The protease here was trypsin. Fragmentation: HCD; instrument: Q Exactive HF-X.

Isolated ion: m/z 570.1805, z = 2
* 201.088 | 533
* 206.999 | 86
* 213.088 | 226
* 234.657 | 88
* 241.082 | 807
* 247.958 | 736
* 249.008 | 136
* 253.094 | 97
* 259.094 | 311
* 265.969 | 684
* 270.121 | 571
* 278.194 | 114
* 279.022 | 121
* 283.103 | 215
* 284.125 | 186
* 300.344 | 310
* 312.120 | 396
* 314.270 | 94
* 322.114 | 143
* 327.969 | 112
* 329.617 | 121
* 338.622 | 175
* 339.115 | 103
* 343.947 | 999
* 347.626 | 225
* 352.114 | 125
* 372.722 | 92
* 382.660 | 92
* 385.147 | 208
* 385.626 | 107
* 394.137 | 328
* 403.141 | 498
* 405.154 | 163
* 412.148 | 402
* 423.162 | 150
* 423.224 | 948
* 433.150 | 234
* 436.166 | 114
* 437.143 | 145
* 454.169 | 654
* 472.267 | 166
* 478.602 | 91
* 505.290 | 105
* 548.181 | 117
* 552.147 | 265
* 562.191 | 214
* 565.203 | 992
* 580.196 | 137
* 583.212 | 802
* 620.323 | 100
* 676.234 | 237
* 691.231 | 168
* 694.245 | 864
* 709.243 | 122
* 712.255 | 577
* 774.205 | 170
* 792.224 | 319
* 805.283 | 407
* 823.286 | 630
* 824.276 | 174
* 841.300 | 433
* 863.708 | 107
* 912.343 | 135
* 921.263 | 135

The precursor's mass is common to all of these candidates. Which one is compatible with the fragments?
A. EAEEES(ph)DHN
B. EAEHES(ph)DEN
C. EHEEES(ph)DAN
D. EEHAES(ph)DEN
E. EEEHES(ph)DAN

Option: A; peptide: EAEEES(ph)DHN. How many b and y ions match? 4 for A, 1 for B, 0 for C, 1 for D and 1 for E.

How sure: 99%
Peak identities: y2 270.121 | y3 385.147 | y4 552.147 | b2 201.088 | y2-NH3 253.094 | y4-H3PO4 454.169 | y5-H3PO4 583.212 | y6-H3PO4 712.255 | y6-H2O 792.224 | y7-H3PO4 841.300 | y7-H2O 921.263 | y8-H3PO4 912.343 | b3-H2O 312.120